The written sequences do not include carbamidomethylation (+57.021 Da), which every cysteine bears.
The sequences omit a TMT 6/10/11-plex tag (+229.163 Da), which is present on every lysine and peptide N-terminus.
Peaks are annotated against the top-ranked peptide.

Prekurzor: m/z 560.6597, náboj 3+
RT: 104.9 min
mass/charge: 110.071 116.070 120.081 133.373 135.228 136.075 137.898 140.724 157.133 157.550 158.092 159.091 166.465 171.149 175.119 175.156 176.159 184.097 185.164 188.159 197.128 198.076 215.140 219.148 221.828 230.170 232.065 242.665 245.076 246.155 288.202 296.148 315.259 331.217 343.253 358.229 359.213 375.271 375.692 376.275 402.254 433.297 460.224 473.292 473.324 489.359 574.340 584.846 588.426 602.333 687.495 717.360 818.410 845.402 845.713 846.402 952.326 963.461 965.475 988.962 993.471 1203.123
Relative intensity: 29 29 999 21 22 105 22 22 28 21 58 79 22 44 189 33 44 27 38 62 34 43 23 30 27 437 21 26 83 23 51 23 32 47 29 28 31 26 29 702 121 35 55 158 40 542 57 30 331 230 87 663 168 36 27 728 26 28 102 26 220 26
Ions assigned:
imm F	120.081
cleaved tag	230.170
EN[Deamidated] internal	245.076
b1	331.217
y1	376.275
b2	402.254
b3	473.292
y2	489.359
a4	574.340
y3	588.426
b4	602.333
y4	687.495
b5	717.360
a6	818.410
b6	846.402
a7	965.475
b7	993.471
Rank 1: TAAEN[Deamidated]EFVVLK
Posterior probability: 99%
Mods: deamidation on N5
Error: +1.5 ppm
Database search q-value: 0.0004
Measured neutral mass: 1678.957 Da
Order not shown by the fragments: none

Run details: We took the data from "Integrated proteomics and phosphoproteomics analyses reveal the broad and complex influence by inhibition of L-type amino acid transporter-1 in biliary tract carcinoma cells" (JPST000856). Taxon: Homo sapiens. Protein digestion was performed with trypsin. For these measurements the instrument was Q Exactive.